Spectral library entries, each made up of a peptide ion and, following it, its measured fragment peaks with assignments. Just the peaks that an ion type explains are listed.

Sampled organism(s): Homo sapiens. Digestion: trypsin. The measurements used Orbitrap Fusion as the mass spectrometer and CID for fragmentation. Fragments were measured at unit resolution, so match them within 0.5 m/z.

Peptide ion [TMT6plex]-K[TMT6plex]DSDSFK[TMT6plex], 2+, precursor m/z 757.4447
-----
376.3	0.12 <y1>
377.2	0.03 <y1 M+1>
523.3	0.05 <y2>
559.6	0.02 <a1>
587.5	0.12 <b1>
610.4	1.00 <y3>
611.4	0.19 <y3 M+1>
702.4	0.55 <b2>
703.4	0.13 <b2 M+1>
725.5	0.09 <y4>
748.6	0.47 <p-H2O^2>
794.5	0.03 <y5-H2O>
812.4	0.46 <y5>
813.5	0.10 <y5 M+1>
904.5	1.00 <b4>
905.5	0.17 <b4 M+1>
927.5	0.13 <y6>
928.4	0.05 <y6 M+1>
1120.7	0.03 <b6-H2O>
1138.7	0.04 <b6>
-----
Est. probability: 0.99

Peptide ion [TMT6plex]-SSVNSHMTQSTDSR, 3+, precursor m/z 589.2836
-----
262.1	0.61 <y2>
421.3	0.28 <b6^2>
486.8	0.26 <b7^2>
503.5	0.06 <b3>
528.2	0.11 <b8-H2O^2>
537.4	0.23 <b8^2>
565.1	0.11 <y5>
583.4	0.34 <p-H2O^3>
617.4	0.10 <b4>
693.3	0.06 <y6>
704.4	0.09 <b5>
753.0	1.00 <b12^2>
794.3	0.28 <y7>
795.2	0.08 <y7 M+1>
925.4	0.19 <y8>
972.5	0.05 <b7>
-----
Est. probability: 0.99